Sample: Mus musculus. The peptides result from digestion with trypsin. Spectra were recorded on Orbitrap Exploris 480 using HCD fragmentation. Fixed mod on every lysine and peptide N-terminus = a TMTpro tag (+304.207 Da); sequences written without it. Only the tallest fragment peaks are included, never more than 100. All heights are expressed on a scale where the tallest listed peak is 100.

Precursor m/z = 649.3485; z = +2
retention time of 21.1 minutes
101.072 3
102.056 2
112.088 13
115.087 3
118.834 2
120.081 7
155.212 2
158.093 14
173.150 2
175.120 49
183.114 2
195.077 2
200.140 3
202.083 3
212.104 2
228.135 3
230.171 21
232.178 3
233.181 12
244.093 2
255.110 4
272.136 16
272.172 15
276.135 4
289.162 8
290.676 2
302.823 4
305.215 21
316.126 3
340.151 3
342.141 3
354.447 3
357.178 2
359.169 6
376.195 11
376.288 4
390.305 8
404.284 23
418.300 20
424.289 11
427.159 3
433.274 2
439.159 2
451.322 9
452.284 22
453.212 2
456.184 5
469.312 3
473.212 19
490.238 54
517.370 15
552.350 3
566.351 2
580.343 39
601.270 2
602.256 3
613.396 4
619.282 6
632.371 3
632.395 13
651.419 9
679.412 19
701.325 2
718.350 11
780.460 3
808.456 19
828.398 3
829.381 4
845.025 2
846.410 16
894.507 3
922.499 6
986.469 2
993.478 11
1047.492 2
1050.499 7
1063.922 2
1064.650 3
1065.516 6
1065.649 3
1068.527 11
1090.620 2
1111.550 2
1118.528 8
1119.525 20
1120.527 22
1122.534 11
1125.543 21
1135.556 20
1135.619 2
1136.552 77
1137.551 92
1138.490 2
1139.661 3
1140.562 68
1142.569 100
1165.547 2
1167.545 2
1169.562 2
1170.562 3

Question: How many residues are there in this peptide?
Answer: Residues: 8.

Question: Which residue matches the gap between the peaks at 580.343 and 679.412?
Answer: The spacing comes out at 99.069. That corresponds to valine (V), residue mass 99.068.

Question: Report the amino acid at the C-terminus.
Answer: Arginine, written R.

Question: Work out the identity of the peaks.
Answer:
- 175.120: y1
- 289.162: y2
- 376.195: y3
- 490.238: y4
- 619.282: y5
- 718.350: y6
- 846.410: y7
- 452.284: b1
- 580.343: b2
- 679.412: b3
- 808.456: b4
- 922.499: b5
- 158.093: y1-NH3
- 272.136: y2-NH3
- 359.169: y3-NH3
- 473.212: y4-NH3
- 601.270: y5-H2O
- 602.256: y5-NH3
- 701.325: y6-NH3
- 828.398: y7-H2O
- 829.381: y7-NH3
- 424.289: a1
- 552.350: a2
- 651.419: a3
- 780.460: a4
- 894.507: a5
- 316.126: internal NSN
- 357.178: internal QVE
- 101.072: imm Q
- 102.056: imm E
- 112.088: imm R-NH3
- 120.081: imm F
- 305.215: tag ion

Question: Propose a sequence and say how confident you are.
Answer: FQVENSNR (confidence 99%)

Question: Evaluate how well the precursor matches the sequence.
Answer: The calculated m/z equals 649.3446; accordingly, the error equals +6.0 ppm.

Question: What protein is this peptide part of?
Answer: Murinoglobulin-1 (Mug1, P28665), residues 1292 to 1299 (shared; other genes: 2).